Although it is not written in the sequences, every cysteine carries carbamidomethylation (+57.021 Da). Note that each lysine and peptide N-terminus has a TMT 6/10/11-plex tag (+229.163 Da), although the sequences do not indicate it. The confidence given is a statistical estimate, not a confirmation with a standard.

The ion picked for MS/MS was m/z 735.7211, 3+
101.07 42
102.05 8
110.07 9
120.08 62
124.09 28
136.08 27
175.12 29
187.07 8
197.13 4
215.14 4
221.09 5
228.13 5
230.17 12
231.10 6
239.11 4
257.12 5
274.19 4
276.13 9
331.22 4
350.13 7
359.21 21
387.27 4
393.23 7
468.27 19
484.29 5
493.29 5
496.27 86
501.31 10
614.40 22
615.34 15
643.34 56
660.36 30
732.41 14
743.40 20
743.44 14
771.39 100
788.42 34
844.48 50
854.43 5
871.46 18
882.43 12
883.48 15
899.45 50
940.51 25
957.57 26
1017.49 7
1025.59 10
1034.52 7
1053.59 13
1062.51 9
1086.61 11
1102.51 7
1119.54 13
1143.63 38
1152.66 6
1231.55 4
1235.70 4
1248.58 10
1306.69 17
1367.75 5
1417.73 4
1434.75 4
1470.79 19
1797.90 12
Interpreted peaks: y1 at 175.12, y2 at 274.19, y3 at 387.27, y4 at 501.31, y5 at 614.40, y6 at 743.44, y7 at 844.48, y8 at 957.57, y9 at 1086.61, y10 at 1143.63, y11 at 1306.69, y12 at 1434.75, b1 at 359.21, b2 at 496.27, b3 at 643.34, b4 at 771.39, b5 at 899.45, b6 at 1062.51, b7 at 1119.54, b8 at 1248.58, y4-17 at 484.29, y12-17 at 1417.73, b5-17 at 882.43, b7-17 at 1102.51, b8-17 at 1231.55, a1 at 331.22, a2 at 468.27, a3 at 615.34, a4 at 743.40, a5 at 871.46, a6 at 1034.52, int GE at 187.07, int IT-18 at 197.13, int IT at 215.14, int YG at 221.09, int LN at 228.13, int TE at 231.10, int QQ at 257.12, int FQ at 276.13, int YGE at 350.13, imm Q at 101.07, imm E at 102.05, imm H at 110.07, imm F at 120.08, imm Y at 136.08, tag ion at 230.17
Top hit: EHFQQYGEITELNLVR [99%]
Mods: only the fixed ones; Formula: C96[13C]4H154N25[15N]O30; Theoretical neutral mass: 2204.1429 Da; Share of listed intensity explained: 79%; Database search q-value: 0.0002; Species: Nematostella vectensis

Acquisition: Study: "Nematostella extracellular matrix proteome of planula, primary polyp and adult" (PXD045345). Biological source: Nematostella vectensis. Sample conditions: material: decellularized mesoglea (extracellular matrix). The protease here was trypsin. Instrument used: Q Exactive.